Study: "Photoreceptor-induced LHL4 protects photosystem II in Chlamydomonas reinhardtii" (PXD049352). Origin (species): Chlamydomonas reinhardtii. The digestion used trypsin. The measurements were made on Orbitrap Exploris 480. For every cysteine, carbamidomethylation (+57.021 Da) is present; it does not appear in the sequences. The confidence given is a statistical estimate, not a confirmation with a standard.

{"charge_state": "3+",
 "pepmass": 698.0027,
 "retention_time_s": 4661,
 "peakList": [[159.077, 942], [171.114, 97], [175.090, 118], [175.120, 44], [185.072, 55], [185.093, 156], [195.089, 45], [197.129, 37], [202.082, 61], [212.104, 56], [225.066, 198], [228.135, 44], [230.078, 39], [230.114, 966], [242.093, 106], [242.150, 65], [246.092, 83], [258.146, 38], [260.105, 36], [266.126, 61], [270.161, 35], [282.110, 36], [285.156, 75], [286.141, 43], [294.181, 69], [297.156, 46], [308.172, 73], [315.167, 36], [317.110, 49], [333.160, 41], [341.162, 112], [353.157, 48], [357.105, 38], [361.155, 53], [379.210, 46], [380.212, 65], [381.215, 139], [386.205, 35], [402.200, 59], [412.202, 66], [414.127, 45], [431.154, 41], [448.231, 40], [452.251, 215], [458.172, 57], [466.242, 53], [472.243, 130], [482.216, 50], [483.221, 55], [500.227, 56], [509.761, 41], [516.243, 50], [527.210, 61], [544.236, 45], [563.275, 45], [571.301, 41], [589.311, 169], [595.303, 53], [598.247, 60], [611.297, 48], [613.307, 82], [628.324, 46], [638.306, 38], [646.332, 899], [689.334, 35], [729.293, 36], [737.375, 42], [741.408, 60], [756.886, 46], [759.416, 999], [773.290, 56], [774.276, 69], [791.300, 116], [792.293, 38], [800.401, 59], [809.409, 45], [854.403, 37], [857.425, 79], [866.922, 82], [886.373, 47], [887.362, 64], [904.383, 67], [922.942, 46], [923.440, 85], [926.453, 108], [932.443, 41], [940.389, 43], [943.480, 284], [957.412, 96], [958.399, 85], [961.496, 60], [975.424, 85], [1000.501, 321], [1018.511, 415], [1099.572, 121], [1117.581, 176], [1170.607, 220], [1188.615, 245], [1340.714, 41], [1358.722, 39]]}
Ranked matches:
  TGAMNSGDGIAVGW(+15.99)LGHASFK (confidence 90%)
Modifications: oxidation on W14; Chemical formula: C91H138N26O29S; Calculated monoisotopic mass: 2090.9844 Da; Precursor error: +0.9 ppm; Cleavages seen: 17 of 20; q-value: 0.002; Protein match: Photosystem II CP47 reaction center protein (psbB, P37255); Position in protein: 327-347; Organism: Chlamydomonas reinhardtii; Residues whose order the peaks leave open: T1-G2, S6-G7, F20-K21
Peak identities: 159.077 b2, 171.114 GI internal, 195.089 GH internal, 202.082 NS internal, 212.104 b3-H2O, 228.135 AVG internal, 230.078 GDG internal, 230.114 b3, 242.150 GIA internal, 246.092 MN internal, 260.105 GW(+15.99) internal, 266.126 GHA internal, 286.141 DGI internal, 294.181 y2, 308.172 LGH internal, 317.110 SGDG internal, 333.160 a4, 353.157 GHAS internal, 361.155 b4, 379.210 LGHA internal, 380.212 y7²⁺, 381.215 y3, 452.251 y4, 458.172 b5-NH3, 472.243 y8-H2O²⁺, 509.761 y9²⁺, 571.301 y5-H2O, 589.311 y5, 628.324 y6-H2O, 646.332 y6, 737.375 y14²⁺, 741.408 y7-H2O, 756.886 y15-H2O²⁺, 759.416 y7, 773.290 b9-H2O, 774.276 b9-NH3, 791.300 b9, 800.401 y16-H2O²⁺, 809.409 y16²⁺, 857.425 y17-H2O²⁺, 886.373 b10-H2O, 887.362 b10-NH3, 904.383 b10, 922.942 y18-H2O²⁺, 923.440 y18-NH3²⁺, 943.480 y8-H2O, 957.412 b11-H2O, 958.399 b11-NH3, 961.496 y8, 975.424 b11, 1000.501 y9-H2O, 1018.511 y9, 1099.572 y10-H2O, 1117.581 y10, 1170.607 y11-H2O, 1188.615 y11, 1340.714 y13-H2O, 1358.722 y13